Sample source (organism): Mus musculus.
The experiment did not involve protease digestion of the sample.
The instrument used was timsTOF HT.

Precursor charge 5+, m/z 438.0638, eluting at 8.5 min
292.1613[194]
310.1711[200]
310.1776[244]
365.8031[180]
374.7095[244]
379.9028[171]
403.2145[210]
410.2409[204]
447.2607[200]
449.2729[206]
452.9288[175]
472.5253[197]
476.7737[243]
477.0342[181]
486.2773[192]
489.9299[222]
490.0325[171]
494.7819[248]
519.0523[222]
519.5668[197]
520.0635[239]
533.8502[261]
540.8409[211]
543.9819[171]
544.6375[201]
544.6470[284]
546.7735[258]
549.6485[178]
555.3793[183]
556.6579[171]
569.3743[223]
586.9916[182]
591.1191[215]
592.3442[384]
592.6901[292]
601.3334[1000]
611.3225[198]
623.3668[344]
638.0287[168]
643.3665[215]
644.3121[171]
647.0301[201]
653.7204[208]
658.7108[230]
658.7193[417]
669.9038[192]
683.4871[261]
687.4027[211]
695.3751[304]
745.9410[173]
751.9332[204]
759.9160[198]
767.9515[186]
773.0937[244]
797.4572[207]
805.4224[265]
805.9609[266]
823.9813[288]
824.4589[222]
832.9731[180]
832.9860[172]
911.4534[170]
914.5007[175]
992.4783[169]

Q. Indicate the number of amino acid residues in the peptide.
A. The peptide has 19 residues.

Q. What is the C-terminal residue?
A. That is lysine (K).

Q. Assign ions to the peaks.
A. 601.3334 y4, 592.3442 y15+++, 823.9813 y14++, 805.4224 y6, 546.7735 y9++, 310.1776 y2, 374.7095 y5++, 658.7108 y17+++, 403.2145 y6++, 759.9160 y13++, 549.6485 y14+++

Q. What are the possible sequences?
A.
#1 LVAQKKLGKKTGEGFYKYK - 0.99

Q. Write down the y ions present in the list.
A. y2, y4, y5, y6, y9, y13, y14, y15 and y17.

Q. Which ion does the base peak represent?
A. The peak at m/z 601.3334 is the ion y4, which here means the last 4 residues (YKYK), charge 1+.